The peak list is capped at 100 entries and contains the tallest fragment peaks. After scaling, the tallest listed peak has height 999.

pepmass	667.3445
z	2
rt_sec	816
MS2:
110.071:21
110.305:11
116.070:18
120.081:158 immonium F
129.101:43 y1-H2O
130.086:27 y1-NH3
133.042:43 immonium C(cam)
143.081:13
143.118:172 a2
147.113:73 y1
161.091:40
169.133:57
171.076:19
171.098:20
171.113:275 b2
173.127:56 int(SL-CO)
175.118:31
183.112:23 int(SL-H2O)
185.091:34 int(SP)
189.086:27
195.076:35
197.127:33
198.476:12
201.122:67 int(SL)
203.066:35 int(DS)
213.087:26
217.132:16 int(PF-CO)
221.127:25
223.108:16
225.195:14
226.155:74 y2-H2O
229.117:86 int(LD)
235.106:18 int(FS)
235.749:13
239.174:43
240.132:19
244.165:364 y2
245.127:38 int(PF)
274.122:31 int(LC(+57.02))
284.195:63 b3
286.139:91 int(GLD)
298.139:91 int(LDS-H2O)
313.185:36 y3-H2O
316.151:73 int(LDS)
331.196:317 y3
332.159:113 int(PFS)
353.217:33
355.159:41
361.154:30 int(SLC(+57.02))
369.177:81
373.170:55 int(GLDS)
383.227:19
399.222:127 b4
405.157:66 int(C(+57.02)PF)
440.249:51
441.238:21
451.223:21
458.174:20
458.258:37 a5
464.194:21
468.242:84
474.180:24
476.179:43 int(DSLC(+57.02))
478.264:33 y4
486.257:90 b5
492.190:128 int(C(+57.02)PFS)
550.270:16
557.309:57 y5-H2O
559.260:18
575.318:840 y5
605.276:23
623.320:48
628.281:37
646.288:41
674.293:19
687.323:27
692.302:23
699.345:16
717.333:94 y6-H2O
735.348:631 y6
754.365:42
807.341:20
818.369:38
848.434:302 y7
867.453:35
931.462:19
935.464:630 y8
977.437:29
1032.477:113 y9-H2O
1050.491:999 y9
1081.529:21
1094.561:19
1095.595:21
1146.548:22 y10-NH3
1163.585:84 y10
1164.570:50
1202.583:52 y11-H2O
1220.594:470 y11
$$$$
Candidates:
#1 LGLDSLC(+57.02)PFSPK (confidence 99%)
Mods: carbamidomethylation on C7
Error: -0.2 ppm
Bond coverage: 11 of 11
Measured neutral mass: 1332.674 Da
Residues the ladder does not order: none

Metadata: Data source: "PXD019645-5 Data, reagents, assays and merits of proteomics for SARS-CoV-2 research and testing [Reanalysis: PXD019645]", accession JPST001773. Proteins were subjected to digestion with trypsin. Tandem mass spectra were obtained on Orbitrap Fusion Lumos.